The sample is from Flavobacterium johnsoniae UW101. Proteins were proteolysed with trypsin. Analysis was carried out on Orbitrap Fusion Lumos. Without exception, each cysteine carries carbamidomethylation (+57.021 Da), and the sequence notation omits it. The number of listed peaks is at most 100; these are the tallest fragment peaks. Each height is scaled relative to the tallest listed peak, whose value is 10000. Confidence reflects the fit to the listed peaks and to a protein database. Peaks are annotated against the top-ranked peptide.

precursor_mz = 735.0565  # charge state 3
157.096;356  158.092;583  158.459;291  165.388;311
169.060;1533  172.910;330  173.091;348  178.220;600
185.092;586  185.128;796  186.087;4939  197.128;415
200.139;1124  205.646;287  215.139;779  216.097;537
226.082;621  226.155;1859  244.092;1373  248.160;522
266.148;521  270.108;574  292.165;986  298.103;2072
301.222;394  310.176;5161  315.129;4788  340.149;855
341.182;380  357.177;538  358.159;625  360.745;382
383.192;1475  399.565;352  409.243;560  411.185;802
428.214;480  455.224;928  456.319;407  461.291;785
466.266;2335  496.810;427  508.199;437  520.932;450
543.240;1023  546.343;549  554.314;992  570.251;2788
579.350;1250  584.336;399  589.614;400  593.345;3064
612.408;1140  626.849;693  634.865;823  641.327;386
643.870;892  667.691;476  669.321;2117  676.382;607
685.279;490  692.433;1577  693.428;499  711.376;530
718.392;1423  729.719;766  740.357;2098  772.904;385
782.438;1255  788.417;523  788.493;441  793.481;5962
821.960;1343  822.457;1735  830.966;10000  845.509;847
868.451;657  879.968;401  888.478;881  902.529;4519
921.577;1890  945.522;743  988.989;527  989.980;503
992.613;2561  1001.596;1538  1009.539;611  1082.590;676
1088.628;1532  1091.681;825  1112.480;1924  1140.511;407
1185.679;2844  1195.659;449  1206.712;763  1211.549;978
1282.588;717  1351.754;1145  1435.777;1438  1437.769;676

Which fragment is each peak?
[(310.18, "y2"), (409.24, "y3"), (466.27, "y4"), (579.35, "y5"), (692.43, "y6"), (793.48, "y7"), (921.58, "y8"), (461.29, "y8(2+)"), (992.61, "y9"), (496.81, "y9(2+)"), (1091.68, "y10"), (546.34, "y10(2+)"), (1206.71, "y11"), (1435.78, "y13"), (718.39, "y13(2+)"), (782.44, "y14(2+)"), (830.97, "y15(2+)"), (888.48, "y16(2+)"), (1009.54, "y18(2+)"), (711.38, "y19(3+)"), (186.09, "b2"), (315.13, "b3"), (428.21, "b4"), (543.24, "b5"), (1112.48, "b10"), (1211.55, "b11"), (1282.59, "b12"), (292.17, "y2-18"), (821.96, "y15-18(2+)"), (822.46, "y15-17(2+)"), (879.97, "y16-17(2+)"), (169.06, "b2-17"), (298.10, "b3-17"), (411.19, "b4-17"), (158.09, "a2"), (157.10, "internal GV"), (197.13, "internal TL-18"), (200.14, "internal AK"), (215.14, "internal TL"), (216.10, "internal NE-28"), (226.08, "internal NE-18"), (226.16, "internal PK"), (244.09, "internal NE"), (340.15, "internal ELD-18"), (341.18, "internal DPK"), (357.18, "internal NEL"), (358.16, "internal ELD"), (455.22, "internal DPKN"), (456.32, "internal KTLL"), (570.25, "internal PKNDD"), (669.32, "internal PKNDDV")]

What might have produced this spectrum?
ANELDPKNDDVAKTLLGVYK
P(correct): 99%
Likely co-fragmented peptide: LATPSVGGTINIVTK, charge 2, m/z 735.93; its peaks: b2 185.13, y2 248.16, y8 845.51, y9 902.53, y10 1001.60, y11 1088.63, y12 1185.68